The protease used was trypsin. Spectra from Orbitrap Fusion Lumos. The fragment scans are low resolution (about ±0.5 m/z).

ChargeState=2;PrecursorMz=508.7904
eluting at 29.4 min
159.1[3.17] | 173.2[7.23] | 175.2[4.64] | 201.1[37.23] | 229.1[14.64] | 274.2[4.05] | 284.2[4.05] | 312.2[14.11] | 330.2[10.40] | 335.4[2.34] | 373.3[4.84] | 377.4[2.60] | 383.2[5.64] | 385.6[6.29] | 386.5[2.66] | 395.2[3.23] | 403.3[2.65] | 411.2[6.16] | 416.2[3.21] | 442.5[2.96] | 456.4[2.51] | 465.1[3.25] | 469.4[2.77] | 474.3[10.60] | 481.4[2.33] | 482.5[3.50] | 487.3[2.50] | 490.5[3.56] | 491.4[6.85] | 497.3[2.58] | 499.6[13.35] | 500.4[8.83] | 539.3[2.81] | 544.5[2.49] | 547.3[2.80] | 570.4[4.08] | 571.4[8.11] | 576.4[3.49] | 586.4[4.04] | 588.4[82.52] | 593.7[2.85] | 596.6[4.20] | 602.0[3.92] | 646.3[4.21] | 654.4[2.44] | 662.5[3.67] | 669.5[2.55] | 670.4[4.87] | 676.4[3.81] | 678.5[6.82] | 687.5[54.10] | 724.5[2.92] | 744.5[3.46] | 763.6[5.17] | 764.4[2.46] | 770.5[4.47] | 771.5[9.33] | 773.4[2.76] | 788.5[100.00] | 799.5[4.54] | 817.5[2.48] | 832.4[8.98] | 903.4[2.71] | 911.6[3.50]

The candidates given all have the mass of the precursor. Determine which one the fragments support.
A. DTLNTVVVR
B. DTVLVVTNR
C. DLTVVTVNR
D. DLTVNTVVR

D, which is DLTVNTVVR. Matched ions (b and y): 5 for A, 2 for B, 6 for C and 9 for D.

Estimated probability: 99%
Explained peaks:
y1: 175.2
y2: 274.2
y3: 373.3
y4: 474.3
y5: 588.4
y6: 687.5
y7: 788.5
b2: 229.1
b3: 330.2
y5-H2O: 570.4
y5-NH3: 571.4
y6-H2O: 669.5
y6-NH3: 670.4
y7-H2O: 770.5
y7-NH3: 771.5
b3-H2O: 312.2
b4-H2O: 411.2
a2: 201.1
precursor-H2O^2: 499.6